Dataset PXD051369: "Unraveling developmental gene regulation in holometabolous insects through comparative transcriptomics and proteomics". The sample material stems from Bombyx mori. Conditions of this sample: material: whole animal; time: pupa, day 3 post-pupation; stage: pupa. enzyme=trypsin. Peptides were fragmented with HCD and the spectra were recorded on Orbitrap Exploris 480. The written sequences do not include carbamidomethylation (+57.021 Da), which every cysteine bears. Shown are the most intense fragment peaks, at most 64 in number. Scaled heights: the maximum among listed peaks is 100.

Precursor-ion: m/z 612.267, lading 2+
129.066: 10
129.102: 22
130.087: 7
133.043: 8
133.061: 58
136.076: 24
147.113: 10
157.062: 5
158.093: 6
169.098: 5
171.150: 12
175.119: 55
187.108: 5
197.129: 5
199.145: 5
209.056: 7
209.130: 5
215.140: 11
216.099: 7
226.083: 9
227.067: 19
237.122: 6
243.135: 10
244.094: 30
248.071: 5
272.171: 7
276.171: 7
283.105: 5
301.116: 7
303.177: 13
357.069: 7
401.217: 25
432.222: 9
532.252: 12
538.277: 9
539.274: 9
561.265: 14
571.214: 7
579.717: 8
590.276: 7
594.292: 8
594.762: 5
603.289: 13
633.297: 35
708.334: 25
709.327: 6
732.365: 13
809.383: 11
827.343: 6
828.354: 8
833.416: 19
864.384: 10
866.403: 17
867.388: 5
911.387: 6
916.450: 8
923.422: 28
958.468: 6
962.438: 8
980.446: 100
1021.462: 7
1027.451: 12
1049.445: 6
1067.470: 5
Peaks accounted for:
y1 +R: 175.119
y2 +Q: 303.177
y3 +E: 432.222
y4 +E: 561.265
y5 +F: 708.334
y6 +T: 809.383
y7 +G: 866.403
y8 +G: 923.422
y9 +G: 980.446
b2 +DQ: 244.094
b3 +G: 301.116
y1-NH3: 158.093
y9-H2O: 962.438
b2-H2O: 226.083
b2-NH3: 227.067
b3-H2O: 283.105
a2: 216.099
Rank 1: DQGGGTFEEQR
Match probability: 0.99
Chemical formula: C49H74N16O21; Calculated mass: 1222.5214 Da; Share of listed intensity explained: 42%; Bond coverage: 9 of 10; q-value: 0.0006; Order not shown by the fragments: D1-Q2